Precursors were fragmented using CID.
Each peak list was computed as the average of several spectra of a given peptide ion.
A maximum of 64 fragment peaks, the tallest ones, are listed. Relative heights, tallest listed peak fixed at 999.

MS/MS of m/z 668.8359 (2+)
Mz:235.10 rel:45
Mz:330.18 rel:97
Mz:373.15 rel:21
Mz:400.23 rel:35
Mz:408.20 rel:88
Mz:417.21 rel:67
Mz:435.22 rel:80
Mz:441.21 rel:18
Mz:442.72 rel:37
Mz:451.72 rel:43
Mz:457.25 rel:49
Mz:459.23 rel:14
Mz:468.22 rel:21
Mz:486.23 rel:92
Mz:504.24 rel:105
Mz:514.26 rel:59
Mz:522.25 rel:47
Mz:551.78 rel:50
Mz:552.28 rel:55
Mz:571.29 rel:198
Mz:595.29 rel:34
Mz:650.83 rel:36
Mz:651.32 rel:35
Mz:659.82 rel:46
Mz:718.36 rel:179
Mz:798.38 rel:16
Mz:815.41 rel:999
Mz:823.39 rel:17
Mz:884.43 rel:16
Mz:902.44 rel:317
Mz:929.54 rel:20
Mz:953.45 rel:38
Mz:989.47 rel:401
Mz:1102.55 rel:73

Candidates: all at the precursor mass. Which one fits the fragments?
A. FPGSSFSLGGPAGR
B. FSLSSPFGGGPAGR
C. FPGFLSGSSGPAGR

Which one? B, FSLSSPFGGGPAGR.

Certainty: near certain
Ion assignments: b2 (235.10), b3-H2O (330.18), y4 (400.23), y9 2+ (408.20), b4-H2O (417.21), b4 (435.22), y10-H2O 2+ (442.72), y10 2+ (451.72), y5 (457.25), y11-H2O 2+ (486.23), b5-H2O (504.24), y6 (514.26), b5 (522.25), y12 2+ (551.78), y12 2+ iso1 (552.28), y7 (571.29), y13 2+ (595.29), precursor-H2O 2+ (659.82), y8 (718.36), y9-NH3 (798.38), y9 (815.41), b8 (823.39), y10-H2O (884.43), y10 (902.44), y11 (989.47), y12 (1102.55)